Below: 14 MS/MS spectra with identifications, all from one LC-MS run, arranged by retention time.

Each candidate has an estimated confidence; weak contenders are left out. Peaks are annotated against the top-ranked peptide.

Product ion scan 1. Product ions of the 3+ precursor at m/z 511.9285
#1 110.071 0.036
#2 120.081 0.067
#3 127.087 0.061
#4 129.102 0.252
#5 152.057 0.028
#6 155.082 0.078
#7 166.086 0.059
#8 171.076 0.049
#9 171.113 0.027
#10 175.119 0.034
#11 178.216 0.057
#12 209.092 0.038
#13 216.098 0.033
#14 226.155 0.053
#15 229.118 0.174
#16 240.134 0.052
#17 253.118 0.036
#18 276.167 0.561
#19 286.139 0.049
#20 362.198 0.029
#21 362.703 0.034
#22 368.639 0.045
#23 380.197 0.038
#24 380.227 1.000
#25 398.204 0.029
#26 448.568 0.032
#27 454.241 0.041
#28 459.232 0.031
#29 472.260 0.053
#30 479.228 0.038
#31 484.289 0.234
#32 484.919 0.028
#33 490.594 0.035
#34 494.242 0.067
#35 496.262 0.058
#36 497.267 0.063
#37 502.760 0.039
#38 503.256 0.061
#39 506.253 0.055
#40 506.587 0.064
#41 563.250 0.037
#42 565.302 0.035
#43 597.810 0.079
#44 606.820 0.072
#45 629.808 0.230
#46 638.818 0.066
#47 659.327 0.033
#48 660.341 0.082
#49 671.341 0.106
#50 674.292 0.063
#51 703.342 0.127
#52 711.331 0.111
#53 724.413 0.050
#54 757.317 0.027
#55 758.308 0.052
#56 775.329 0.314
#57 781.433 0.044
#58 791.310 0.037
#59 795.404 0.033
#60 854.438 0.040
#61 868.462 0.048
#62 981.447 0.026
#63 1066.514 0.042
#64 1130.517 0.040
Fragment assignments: {"175.119": "y1", "276.167": "y2", "380.227": "y6 2+", "565.302": "y10 2+", "638.818": "y11 2+", "703.342": "y12 2+", "563.250": "b5", "775.329": "b7", "629.808": "b11 2+", "606.820": "y11-CH4SO 2+", "671.341": "y12-CH4SO 2+", "240.134": "b2-H2O", "398.204": "b4-CH4SO", "711.331": "b7-CH4SO", "757.317": "b7-H2O", "758.308": "b7-NH3", "490.594": "parent-CH4SO 3+", "506.253": "parent-NH3 3+", "229.118": "internal ID", "484.289": "internal DVRI", "506.587": "parent-NH3 3+ iso1"}
Candidates, best first:
1) KEM[+15.9949]GTPDVRIDTR, very high, 99%
Error: +1.3 ppm
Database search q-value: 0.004

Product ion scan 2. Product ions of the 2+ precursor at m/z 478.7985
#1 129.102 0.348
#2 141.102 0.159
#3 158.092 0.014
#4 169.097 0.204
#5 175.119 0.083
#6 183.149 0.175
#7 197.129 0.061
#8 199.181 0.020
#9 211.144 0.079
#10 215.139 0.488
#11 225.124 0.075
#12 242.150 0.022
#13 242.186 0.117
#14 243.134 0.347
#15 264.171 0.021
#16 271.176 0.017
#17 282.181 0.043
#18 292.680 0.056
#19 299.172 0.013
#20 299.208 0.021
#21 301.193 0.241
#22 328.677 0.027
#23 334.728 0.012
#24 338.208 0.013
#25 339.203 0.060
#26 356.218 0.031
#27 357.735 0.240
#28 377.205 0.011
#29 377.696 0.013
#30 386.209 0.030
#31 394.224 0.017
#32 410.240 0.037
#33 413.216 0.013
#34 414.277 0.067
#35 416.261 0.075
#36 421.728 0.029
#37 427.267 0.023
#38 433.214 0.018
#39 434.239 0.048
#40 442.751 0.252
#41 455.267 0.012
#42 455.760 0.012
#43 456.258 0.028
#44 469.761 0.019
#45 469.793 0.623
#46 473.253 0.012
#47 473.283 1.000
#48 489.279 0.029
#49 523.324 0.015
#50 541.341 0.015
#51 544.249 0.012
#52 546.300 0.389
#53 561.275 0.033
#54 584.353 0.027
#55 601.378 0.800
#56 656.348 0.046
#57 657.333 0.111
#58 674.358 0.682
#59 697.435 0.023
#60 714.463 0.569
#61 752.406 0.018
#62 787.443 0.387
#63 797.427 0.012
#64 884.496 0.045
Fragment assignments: {"175.119": "y1", "416.261": "y4", "473.283": "y5", "601.378": "y6", "301.193": "y6 2+", "714.463": "y7", "357.735": "y7 2+", "414.277": "y8 2+", "243.134": "b2", "356.218": "b3", "158.092": "y1-NH3", "456.258": "y5-NH3", "584.353": "y6-NH3", "292.680": "y6-NH3 2+", "697.435": "y7-NH3", "225.124": "b2-H2O", "338.208": "b3-H2O", "523.324": "b5-H2O", "215.139": "a2", "469.793": "parent-H2O 2+", "242.150": "internal GAL", "242.186": "internal IK", "299.172": "internal GGAL", "299.208": "internal IKG"}
Candidates, best first:
1) EIIKGGALR, very high, 99%
Error: +1.0 ppm
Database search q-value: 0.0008
Further peaks fit a co-eluting peptide: APIQGSRNL, 2+, precursor 478.27. Ions: b2 169.097, b3 282.181, b4 410.240, y4 489.279, y5 546.300, y6 674.358, y7 787.443, y8 884.496

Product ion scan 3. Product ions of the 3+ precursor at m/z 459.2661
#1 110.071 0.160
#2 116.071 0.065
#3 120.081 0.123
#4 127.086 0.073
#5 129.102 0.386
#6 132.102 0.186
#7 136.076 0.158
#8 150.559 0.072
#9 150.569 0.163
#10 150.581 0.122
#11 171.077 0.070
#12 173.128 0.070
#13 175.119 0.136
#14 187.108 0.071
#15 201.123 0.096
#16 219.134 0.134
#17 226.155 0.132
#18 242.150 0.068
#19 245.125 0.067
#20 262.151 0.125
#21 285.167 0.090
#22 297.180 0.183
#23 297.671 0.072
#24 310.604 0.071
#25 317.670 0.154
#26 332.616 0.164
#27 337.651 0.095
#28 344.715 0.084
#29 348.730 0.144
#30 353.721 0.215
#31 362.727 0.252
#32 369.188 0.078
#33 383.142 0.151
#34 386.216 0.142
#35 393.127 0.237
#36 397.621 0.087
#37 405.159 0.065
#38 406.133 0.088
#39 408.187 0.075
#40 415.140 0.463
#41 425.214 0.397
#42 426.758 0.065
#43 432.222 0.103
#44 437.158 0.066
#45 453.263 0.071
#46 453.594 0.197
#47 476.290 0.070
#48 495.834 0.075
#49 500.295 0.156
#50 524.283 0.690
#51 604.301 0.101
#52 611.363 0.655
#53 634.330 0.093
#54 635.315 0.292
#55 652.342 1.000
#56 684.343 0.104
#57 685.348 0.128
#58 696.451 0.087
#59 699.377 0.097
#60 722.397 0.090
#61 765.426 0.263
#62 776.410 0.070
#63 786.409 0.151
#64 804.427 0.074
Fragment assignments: {"175.119": "y1", "262.151": "y2", "425.214": "y3", "524.283": "y4", "652.342": "y5", "765.426": "y6", "285.167": "b2", "386.216": "b3", "611.363": "b5", "362.727": "b6 2+", "426.758": "b7 2+", "476.290": "b8 2+", "245.125": "y2-NH3", "408.187": "y3-NH3", "634.330": "y5-H2O", "635.315": "y5-NH3", "317.670": "y5-H2O 2+", "369.188": "b3-NH3", "297.180": "b5-H2O 2+", "297.671": "b5-NH3 2+", "353.721": "b6-H2O 2+", "453.263": "parent-H2O 3+", "453.594": "parent-NH3 3+", "226.155": "internal PK", "242.150": "internal IQ", "136.076": "Y immonium"}
Candidates, best first:
1) QRTPKIQVYSR, very high, 99%
Error: +2.4 ppm
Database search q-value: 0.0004

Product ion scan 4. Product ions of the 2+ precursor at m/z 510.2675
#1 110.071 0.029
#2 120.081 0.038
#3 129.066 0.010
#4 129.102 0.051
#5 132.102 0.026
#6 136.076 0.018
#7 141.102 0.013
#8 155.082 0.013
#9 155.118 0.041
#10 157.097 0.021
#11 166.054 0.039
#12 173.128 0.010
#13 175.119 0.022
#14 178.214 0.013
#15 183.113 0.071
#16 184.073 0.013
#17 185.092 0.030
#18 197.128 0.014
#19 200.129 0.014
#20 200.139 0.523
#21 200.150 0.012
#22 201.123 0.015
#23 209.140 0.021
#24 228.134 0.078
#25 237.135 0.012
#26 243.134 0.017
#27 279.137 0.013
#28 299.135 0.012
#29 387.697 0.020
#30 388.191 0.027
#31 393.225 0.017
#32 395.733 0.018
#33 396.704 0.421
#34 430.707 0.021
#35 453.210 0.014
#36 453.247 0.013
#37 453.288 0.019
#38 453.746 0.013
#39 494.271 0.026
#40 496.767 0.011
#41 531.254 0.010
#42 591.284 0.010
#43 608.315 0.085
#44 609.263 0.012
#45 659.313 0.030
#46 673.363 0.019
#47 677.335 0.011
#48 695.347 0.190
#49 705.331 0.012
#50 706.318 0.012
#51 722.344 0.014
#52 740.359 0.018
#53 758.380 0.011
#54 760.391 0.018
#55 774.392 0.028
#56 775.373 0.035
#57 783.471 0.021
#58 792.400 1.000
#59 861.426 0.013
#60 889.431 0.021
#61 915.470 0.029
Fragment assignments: {"175.119": "y1", "393.225": "y3", "494.271": "y4", "608.315": "y5", "695.347": "y6", "792.400": "y7", "396.704": "y7 2+", "453.247": "y8 2+", "228.134": "b2", "591.284": "y5-NH3", "677.335": "y6-H2O", "774.392": "y7-H2O", "775.373": "y7-NH3", "387.697": "y7-H2O 2+", "388.191": "y7-NH3 2+", "200.139": "a2", "157.097": "internal PS-CO", "185.092": "internal PS", "299.135": "internal PSN", "120.081": "F immonium", "453.746": "y8 2+ iso1"}
Candidates, best first:
1) NLPSNTAFR, very high, 99%
Error: +0.8 ppm
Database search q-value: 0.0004

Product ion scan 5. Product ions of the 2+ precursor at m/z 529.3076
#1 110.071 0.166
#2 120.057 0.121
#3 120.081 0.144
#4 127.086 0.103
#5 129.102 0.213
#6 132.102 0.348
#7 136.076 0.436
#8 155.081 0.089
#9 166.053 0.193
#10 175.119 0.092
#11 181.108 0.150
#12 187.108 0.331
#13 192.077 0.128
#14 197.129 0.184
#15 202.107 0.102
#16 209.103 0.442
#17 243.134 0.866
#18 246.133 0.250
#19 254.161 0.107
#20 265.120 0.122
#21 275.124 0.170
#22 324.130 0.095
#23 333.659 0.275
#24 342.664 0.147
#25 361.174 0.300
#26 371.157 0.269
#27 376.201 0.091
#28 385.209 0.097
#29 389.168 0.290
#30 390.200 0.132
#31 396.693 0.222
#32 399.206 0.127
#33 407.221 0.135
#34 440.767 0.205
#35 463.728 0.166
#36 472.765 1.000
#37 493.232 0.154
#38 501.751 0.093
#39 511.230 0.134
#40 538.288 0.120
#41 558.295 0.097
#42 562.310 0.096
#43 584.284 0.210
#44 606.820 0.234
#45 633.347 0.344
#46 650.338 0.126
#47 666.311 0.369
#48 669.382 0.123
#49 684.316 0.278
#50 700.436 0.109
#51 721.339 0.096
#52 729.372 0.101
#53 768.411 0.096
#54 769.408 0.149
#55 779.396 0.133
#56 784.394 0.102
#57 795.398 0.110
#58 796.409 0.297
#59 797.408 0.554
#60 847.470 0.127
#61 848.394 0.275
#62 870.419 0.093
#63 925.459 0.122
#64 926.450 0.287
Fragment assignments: {"132.102": "y1", "700.436": "y7", "847.470": "y8", "472.765": "y9 2+", "440.767": "y9-CH4SO 2+"}
Candidates, best first:
1) IPM[+15.9949]AAVKQAL, high, 90%
Error: +0.5 ppm
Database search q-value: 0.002

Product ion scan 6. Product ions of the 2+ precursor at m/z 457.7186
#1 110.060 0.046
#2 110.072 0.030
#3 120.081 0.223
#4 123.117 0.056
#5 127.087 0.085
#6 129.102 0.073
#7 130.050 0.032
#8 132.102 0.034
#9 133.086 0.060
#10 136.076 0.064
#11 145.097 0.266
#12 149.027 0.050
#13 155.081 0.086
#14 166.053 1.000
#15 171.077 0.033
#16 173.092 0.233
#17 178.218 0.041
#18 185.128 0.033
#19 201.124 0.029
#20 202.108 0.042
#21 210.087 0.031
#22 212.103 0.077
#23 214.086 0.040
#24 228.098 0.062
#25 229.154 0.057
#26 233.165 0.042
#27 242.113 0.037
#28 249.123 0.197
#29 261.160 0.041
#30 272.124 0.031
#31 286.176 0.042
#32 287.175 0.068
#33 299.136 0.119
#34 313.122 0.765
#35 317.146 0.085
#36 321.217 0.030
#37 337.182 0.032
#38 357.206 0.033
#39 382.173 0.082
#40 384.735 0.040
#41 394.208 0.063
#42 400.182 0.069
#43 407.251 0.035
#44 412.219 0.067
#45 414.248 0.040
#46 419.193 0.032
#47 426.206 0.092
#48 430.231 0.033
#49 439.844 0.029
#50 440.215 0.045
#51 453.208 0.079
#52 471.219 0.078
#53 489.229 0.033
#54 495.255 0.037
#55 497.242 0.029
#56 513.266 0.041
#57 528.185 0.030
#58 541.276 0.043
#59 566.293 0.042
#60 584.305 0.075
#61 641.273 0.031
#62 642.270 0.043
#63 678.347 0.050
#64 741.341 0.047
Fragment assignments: {"166.053": "y1", "313.122": "y2", "426.206": "y3", "497.242": "y4", "173.092": "b2", "317.146": "b4", "489.229": "b6", "249.123": "y2-CH4SO", "678.347": "y7-CH4SO", "155.081": "b2-H2O", "212.103": "b3-H2O", "299.136": "b4-H2O", "400.182": "b5-H2O", "471.219": "b6-H2O", "584.305": "b7-H2O", "145.097": "a2", "185.128": "internal AL", "233.165": "internal LF-CO", "261.160": "internal LF", "286.176": "internal TAL", "120.081": "F immonium"}
Candidates, best first:
1) ATGSTALFM[+15.9949], very high, 99%
Error: +1.2 ppm
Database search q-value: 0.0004

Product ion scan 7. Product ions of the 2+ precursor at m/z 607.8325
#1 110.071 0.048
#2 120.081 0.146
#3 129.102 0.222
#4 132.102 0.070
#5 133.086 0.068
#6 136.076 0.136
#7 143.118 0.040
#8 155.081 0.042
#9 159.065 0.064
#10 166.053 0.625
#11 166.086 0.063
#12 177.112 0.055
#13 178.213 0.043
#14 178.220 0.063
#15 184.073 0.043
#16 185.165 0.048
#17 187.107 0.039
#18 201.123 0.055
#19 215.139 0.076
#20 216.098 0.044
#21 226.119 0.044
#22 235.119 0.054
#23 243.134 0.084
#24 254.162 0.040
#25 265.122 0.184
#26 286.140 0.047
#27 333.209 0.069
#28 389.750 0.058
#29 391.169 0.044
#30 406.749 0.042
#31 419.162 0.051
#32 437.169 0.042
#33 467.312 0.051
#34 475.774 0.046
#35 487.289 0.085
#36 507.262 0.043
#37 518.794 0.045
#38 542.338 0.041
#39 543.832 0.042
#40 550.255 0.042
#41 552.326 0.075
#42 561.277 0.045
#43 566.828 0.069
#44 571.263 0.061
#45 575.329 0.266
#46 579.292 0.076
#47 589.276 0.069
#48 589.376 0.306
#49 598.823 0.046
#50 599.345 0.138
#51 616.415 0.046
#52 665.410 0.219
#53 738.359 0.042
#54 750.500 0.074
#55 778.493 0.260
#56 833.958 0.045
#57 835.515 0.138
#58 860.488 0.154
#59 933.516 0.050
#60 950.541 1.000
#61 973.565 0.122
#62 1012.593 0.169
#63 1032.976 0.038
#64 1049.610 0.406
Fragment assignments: {"166.053": "y1", "265.122": "y2", "437.169": "y4", "550.255": "y5", "254.162": "b2", "552.326": "b5", "665.410": "b6", "333.209": "b6 2+", "778.493": "b7", "389.750": "b7 2+", "835.515": "b8", "950.541": "b9", "475.774": "b9 2+", "1049.610": "b10", "201.123": "y2-CH4SO", "419.162": "y4-H2O", "933.516": "b9-NH3", "750.500": "a7", "598.823": "parent-H2O 2+", "286.140": "internal LGD"}
Candidates, best first:
1) RPAVQLLGDVM[+15.9949], very high, 99%
Error: +1.3 ppm
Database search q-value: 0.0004

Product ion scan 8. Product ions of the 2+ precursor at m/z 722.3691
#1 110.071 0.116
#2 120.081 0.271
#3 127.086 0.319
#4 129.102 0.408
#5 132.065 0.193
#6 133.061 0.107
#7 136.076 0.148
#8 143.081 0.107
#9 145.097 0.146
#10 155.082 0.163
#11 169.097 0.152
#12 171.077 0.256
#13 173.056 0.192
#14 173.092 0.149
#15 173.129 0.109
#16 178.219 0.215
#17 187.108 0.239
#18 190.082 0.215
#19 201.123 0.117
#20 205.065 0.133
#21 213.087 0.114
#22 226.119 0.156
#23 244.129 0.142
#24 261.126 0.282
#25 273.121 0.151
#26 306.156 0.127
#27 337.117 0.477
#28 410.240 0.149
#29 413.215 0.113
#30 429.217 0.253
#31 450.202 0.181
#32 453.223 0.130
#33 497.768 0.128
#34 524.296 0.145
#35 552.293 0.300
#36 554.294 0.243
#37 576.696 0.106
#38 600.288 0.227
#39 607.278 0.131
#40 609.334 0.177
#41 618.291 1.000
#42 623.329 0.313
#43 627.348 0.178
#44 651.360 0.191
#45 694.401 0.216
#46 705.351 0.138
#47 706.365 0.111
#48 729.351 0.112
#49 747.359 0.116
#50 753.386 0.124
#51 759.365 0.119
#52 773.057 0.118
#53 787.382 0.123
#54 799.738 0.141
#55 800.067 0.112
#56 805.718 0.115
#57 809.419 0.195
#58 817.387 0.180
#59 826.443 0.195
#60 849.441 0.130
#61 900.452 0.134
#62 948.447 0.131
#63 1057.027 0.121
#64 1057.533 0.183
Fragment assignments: {"133.061": "y1", "190.082": "y2", "337.117": "y3", "450.202": "y4", "618.291": "y6", "817.387": "y9", "173.092": "b2", "627.348": "b7", "826.443": "b10", "173.056": "y2-NH3", "273.121": "y3-CH4SO", "554.294": "y6-CH4SO", "753.386": "y9-CH4SO", "155.082": "b2-H2O", "609.334": "b7-H2O", "809.419": "b10-NH3", "145.097": "a2", "226.119": "internal GAP", "429.217": "internal PALM[+15.9949]"}
Candidates, best first:
1) TAIGGNLAGAPALM[+15.9949]GN, high, 90%
Error: +3.4 ppm
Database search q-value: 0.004

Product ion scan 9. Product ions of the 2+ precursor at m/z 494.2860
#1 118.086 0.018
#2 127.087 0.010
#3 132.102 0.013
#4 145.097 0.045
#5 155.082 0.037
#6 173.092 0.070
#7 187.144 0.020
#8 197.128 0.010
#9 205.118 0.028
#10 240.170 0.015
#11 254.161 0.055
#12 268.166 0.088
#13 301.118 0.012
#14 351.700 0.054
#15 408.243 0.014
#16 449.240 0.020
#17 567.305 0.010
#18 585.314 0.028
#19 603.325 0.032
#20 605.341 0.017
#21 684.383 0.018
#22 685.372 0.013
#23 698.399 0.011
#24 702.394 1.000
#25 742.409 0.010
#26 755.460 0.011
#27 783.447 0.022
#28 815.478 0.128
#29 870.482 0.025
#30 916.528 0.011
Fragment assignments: {"118.086": "y1", "205.118": "y2", "449.240": "y4", "605.341": "y5", "702.394": "y6", "351.700": "y6 2+", "815.478": "y7", "408.243": "y7 2+", "916.528": "y8", "173.092": "b2", "783.447": "b7", "870.482": "b8", "684.383": "y6-H2O", "685.372": "y6-NH3", "155.082": "b2-H2O", "268.166": "b3-H2O", "145.097": "a2", "755.460": "a7", "254.161": "internal PR", "585.314": "internal PRPFS"}
Candidates, best first:
1) ATIPRPFSV, very high, 99%
Error: +2.6 ppm
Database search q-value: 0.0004

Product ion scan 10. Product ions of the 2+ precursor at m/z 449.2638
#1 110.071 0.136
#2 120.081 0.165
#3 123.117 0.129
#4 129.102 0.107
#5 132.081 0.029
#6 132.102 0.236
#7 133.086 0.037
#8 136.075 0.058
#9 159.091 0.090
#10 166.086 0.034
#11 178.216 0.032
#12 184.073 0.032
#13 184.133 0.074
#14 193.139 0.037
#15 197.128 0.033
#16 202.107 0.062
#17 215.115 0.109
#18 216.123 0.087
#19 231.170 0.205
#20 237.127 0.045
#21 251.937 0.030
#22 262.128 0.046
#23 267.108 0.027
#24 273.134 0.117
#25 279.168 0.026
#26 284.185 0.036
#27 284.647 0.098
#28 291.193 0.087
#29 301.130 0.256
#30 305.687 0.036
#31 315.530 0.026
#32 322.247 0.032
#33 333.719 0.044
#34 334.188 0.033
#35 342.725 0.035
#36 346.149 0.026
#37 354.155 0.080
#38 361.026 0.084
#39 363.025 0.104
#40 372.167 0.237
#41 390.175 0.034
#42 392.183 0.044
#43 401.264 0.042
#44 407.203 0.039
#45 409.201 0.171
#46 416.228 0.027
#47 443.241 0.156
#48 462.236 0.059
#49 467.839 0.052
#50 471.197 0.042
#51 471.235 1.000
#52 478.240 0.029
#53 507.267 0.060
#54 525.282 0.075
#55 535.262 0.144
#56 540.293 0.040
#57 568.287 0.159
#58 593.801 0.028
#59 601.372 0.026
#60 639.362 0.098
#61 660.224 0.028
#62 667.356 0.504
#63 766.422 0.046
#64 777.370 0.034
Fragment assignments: {"132.102": "y1", "231.170": "y2", "301.130": "b2", "372.167": "b3", "471.235": "b4", "568.287": "b5", "284.647": "b5 2+", "667.356": "b6", "766.422": "b7", "354.155": "b3-H2O", "273.134": "a2", "443.241": "a4", "540.293": "a5", "639.362": "a6", "197.128": "internal VP", "110.071": "H immonium", "136.075": "Y immonium"}
Candidates, best first:
1) HYAVPVVL, very high, 99%
Error: +1.2 ppm
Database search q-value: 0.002

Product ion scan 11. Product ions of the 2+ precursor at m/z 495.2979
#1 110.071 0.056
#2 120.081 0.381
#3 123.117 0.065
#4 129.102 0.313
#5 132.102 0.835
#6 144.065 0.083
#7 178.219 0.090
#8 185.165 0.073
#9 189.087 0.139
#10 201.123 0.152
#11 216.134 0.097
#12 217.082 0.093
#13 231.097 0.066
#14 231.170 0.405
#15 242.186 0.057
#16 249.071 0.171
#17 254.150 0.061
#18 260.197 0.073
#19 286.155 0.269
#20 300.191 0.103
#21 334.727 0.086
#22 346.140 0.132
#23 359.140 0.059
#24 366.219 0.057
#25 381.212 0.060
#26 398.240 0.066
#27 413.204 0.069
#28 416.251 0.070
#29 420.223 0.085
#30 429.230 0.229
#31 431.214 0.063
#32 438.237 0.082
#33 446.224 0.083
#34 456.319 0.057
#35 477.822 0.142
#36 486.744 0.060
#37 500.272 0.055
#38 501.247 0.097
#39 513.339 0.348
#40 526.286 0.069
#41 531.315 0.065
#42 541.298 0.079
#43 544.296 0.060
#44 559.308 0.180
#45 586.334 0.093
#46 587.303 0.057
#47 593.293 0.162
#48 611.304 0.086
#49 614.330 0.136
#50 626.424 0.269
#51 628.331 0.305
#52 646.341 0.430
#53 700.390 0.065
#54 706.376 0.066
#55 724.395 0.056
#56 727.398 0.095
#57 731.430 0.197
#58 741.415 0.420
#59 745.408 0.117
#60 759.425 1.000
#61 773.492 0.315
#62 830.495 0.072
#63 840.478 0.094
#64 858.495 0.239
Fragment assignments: {"132.102": "y1", "231.170": "y2", "216.134": "b2", "446.224": "b4", "559.308": "b5", "646.341": "b6", "759.425": "b7", "858.495": "b8", "541.298": "b5-H2O", "628.331": "b6-H2O", "741.415": "b7-H2O", "840.478": "b8-H2O", "531.315": "a5", "731.430": "a7", "830.495": "a8", "201.123": "internal IS", "231.097": "internal TE", "300.191": "internal SLV", "431.214": "internal TEIS"}
Candidates, best first:
1) SKTEISLVL, very high, 99%
Error: +0.8 ppm
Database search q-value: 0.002

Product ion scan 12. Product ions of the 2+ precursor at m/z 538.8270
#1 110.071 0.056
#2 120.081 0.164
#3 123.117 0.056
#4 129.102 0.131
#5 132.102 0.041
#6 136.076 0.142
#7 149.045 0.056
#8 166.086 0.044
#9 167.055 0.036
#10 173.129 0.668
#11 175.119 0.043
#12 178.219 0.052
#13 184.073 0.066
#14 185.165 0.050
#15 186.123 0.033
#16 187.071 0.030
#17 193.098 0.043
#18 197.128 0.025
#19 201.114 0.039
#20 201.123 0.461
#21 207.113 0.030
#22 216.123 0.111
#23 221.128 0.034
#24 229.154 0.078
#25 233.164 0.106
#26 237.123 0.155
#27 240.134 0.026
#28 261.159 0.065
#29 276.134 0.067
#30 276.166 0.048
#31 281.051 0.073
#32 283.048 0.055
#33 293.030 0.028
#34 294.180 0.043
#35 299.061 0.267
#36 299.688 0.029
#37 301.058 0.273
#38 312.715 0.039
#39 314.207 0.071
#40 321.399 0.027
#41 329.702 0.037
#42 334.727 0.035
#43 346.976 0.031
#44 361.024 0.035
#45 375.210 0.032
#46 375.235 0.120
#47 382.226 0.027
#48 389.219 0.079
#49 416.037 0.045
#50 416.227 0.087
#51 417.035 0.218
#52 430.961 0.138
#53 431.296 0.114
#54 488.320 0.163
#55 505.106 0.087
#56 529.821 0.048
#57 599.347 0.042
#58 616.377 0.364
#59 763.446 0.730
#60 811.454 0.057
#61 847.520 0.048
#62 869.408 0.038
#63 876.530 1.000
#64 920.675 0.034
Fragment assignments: {"175.119": "y1", "276.166": "y2", "375.235": "y3", "488.320": "y4", "616.377": "y5", "763.446": "y6", "382.226": "y6 2+", "876.530": "y7", "201.123": "b2", "314.207": "b3", "599.347": "y5-NH3", "299.688": "y5-H2O 2+", "173.129": "a2", "529.821": "parent-H2O 2+", "233.164": "internal IF-CO", "261.159": "internal IF", "276.134": "internal FQ", "389.219": "internal IFQ", "120.081": "F immonium"}
Candidates, best first:
1) TVIFQIVTR, very high, 99%
Error: +0.4 ppm
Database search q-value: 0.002

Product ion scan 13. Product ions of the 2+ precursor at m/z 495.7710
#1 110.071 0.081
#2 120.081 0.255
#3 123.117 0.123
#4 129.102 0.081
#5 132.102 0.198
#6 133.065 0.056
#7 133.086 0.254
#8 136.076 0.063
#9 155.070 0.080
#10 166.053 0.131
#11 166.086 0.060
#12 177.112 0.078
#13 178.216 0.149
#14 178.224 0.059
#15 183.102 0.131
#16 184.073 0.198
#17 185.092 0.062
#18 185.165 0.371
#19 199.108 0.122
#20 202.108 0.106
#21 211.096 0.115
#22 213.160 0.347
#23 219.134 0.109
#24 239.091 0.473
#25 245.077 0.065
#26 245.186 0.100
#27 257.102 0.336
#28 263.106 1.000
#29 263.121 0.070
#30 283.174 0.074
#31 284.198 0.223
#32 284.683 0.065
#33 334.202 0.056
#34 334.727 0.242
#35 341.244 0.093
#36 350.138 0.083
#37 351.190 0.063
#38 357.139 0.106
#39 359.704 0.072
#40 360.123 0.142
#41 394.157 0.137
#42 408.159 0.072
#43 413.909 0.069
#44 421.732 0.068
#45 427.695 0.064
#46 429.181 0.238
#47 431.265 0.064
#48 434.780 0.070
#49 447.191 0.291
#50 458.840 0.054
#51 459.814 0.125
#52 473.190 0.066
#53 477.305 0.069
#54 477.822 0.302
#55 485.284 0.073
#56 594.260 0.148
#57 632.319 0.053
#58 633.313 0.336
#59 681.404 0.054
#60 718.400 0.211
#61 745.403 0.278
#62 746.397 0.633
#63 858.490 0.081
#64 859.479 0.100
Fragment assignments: {"166.053": "y1", "263.106": "y2", "350.138": "y3", "447.191": "y4", "594.260": "y5", "213.160": "b2", "284.198": "b3", "199.108": "y2-CH4SO", "429.181": "y4-H2O", "185.165": "a2", "431.265": "internal VAIF", "120.081": "F immonium"}
Candidates, best first:
1) IVAIFPSPM[+15.9949], very high, 99%
Error: +1.9 ppm
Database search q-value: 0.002

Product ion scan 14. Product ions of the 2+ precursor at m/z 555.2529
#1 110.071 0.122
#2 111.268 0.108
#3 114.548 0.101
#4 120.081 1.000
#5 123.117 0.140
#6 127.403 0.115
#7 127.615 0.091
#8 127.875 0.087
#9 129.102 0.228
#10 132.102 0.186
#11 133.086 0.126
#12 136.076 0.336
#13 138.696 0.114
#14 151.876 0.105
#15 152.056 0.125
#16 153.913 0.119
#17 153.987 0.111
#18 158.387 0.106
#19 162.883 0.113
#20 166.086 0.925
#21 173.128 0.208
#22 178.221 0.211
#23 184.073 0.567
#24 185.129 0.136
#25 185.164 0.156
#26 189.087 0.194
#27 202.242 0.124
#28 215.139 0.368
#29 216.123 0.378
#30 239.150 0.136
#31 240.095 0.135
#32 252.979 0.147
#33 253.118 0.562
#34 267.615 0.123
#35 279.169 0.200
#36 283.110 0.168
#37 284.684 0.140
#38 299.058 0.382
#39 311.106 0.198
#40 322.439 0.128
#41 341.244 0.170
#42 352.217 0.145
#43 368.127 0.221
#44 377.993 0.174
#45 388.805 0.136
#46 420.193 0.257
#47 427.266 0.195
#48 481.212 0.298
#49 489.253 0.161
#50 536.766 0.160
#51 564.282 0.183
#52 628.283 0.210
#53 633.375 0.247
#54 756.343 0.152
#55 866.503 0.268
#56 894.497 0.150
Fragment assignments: {"166.086": "y1", "253.118": "y2", "311.106": "b2", "368.127": "b3", "481.212": "b4", "628.283": "b5", "756.343": "b6", "564.282": "b5-CH4SO", "283.110": "a2", "120.081": "F immonium", "136.076": "Y immonium"}
Candidates, best first:
1) M[+15.9949]YGLFQTSF, very high, 99%
Error: +1.2 ppm
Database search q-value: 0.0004

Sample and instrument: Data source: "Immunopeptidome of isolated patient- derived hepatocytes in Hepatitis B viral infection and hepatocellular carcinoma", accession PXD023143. Species: Homo sapiens. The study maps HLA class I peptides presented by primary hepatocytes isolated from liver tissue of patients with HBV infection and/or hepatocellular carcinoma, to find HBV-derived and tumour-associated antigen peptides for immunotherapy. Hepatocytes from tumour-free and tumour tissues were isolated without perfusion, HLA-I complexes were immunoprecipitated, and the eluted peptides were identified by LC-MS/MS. Experimental condition: extract: HLA-I bound peptides (immunoprecipitation). No protease digestion was performed before the peptides were measured. The measurements used Orbitrap Fusion Lumos as the mass spectrometer and HCD for fragmentation.